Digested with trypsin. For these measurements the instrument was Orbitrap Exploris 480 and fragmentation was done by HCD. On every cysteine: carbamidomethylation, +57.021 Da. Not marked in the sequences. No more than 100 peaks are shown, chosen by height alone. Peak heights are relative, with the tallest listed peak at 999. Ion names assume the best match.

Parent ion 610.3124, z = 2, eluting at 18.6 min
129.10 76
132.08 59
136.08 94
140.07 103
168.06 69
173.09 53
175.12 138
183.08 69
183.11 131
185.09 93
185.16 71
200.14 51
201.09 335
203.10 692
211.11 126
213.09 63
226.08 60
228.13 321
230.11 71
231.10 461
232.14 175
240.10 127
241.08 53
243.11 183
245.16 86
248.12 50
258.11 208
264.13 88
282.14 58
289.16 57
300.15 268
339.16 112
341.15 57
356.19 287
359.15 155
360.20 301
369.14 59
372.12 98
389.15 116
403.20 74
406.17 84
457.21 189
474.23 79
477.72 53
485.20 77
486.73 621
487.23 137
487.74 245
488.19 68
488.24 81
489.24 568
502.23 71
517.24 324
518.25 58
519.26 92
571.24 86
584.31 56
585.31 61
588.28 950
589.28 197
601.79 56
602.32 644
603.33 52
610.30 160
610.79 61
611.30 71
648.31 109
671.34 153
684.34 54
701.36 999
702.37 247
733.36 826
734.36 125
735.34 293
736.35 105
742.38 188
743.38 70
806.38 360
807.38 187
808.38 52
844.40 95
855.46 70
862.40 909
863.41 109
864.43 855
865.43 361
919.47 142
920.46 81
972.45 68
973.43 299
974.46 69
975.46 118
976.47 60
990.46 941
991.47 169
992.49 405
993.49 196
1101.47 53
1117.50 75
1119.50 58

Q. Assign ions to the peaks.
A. 175.12 [y1]; 289.16 [y2]; 403.20 [y3]; 517.24 [y4]; 588.28 [y5]; 701.36 [y6]; 864.43 [y7]; 992.49 [y8]; 228.13 [b2]; 356.19 [b3]; 519.26 [b4]; 684.34 [y6-NH3]; 975.46 [y8-NH3]; 211.11 [b2-NH3]; 339.16 [b3-NH3]; 502.23 [b4-NH3]; 200.14 [a2]; 406.17 [internal-NQY]; 136.08 [Y immonium]; 518.25 [y4+i]; 589.28 [y5+i]; 702.37 [y6+i]; 865.43 [y7+i]; 976.47 [y8-NH3+i]; 993.49 [y8+i]

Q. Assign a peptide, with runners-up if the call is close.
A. LNQYLANNNR - 0.99

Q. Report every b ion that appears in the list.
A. b2, b3 and b4.